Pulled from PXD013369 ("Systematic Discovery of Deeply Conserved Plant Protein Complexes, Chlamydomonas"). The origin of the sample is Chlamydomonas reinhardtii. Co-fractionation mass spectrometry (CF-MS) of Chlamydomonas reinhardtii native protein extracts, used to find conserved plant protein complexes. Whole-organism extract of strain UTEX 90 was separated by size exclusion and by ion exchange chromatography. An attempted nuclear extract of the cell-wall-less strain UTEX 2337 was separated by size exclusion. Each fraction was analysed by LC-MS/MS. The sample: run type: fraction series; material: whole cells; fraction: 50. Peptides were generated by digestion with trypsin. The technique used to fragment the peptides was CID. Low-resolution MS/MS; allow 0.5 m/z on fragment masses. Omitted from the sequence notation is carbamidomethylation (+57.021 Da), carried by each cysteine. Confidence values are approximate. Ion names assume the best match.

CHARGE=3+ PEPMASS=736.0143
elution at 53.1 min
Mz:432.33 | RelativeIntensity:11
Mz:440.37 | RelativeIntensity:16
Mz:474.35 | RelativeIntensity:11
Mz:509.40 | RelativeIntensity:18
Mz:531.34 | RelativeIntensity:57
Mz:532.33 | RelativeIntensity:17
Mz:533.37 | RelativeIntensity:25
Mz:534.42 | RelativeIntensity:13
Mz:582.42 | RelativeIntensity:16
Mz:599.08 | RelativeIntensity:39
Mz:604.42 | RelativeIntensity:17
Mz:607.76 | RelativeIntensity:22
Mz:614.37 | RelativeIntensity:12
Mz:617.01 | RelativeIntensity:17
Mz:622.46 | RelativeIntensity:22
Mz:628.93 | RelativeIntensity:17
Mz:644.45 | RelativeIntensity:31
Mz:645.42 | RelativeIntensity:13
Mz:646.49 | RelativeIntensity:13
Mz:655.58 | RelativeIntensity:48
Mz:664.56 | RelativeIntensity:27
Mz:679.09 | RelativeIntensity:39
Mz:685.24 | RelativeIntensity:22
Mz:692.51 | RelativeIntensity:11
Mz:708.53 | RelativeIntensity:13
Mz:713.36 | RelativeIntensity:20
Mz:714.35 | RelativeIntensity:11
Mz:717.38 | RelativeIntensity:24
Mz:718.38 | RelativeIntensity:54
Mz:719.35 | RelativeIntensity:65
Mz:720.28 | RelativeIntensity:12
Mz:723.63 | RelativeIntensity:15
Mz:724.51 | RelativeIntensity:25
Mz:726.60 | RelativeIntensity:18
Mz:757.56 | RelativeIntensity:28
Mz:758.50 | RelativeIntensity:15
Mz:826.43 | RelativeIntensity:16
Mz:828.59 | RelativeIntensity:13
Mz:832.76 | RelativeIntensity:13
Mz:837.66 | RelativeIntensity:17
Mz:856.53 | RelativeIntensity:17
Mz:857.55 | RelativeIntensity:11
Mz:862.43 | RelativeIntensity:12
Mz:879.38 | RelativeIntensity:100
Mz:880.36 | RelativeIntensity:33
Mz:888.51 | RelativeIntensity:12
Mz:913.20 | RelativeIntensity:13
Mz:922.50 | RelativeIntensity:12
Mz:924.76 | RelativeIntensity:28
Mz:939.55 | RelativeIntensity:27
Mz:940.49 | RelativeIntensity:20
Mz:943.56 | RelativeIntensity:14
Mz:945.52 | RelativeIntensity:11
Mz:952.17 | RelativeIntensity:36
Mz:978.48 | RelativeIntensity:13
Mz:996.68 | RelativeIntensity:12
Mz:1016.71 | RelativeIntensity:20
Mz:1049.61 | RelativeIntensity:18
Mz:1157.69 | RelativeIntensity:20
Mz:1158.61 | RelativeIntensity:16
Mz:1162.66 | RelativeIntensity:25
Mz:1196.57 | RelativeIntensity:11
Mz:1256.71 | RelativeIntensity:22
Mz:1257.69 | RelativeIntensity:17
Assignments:
ion	m/z
y3 +QER	432.33
y4 +T	533.37
y5 +A	604.42
y6 +D	719.35
y7 +C	879.38
y7^2	440.37
b10^2	607.76
b11^2 +I	664.56
b14^2 +CDA	837.66
b16^2 +TQ	952.17
b17^2 +E	1016.71
b10-18^2	599.08
b11-18^2	655.58
y6 M+1	720.28
y7 M+1	880.36
Call: LNDHFLLMETICDATQER (90%)
Modifications: only the fixed ones
Chemical formula: C93H148N26O32S2
Monoisotopic mass: 2205.0194 Da
Share of listed intensity explained: 35%
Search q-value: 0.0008
Protein: 4-hydroxy-3-methylbut-2-enyl diphosphate reductase (CHLRE_08g372950v5, A8JEV9)
Measured neutral mass: 2205.021 Da